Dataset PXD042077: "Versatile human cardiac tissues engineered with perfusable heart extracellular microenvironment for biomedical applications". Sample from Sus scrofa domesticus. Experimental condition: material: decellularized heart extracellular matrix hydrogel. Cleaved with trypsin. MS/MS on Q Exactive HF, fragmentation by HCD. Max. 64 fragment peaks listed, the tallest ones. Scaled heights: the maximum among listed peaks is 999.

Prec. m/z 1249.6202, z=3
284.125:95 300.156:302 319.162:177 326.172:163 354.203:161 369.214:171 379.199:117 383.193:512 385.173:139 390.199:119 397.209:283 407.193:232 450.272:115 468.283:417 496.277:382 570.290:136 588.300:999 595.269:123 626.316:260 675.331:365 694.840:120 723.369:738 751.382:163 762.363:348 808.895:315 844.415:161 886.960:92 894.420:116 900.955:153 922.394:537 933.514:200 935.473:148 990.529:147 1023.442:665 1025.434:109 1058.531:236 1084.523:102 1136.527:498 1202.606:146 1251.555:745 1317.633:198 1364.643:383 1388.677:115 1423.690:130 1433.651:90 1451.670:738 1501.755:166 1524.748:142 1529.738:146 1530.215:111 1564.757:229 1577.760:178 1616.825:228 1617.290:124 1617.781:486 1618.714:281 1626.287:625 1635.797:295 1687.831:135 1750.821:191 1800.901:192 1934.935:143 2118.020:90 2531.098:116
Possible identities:
#1 EGIPVPPPDTSKPLGPDDAIDALSLDLTC(cam)SSPTADGK	secure, 99%
Backbone bonds with an ion: 19 of 36
Neutral mass: 3745.839 Da
Order not fixed by the main ion series: E1-I3, P7-D18, A19-I20, P32-T33, D35-K37
Peak assignments:
y3	319.162
y4	390.199
y6	588.300
y7	675.331
y8	762.363
y9	922.394
y10	1023.442
y11	1136.527
y12	1251.555
y13	1364.643
y14	1451.670
y15	1564.757
y16	1635.797
y17	1750.821
y19	1934.935
y31²⁺	1577.760
y32²⁺	1626.287
b3	300.156
b4	397.209
b5	496.277
y6-H2O	570.290
y14-H2O	1433.651
y16-H2O	1617.781
y32-H2O²⁺	1617.290
b4-H2O	379.199
a4	369.214
a5	468.283
int LGPD	383.193
int PTAD	385.173
int PPPD	407.193
int PPPDTS	595.269
int PPDTSK	626.316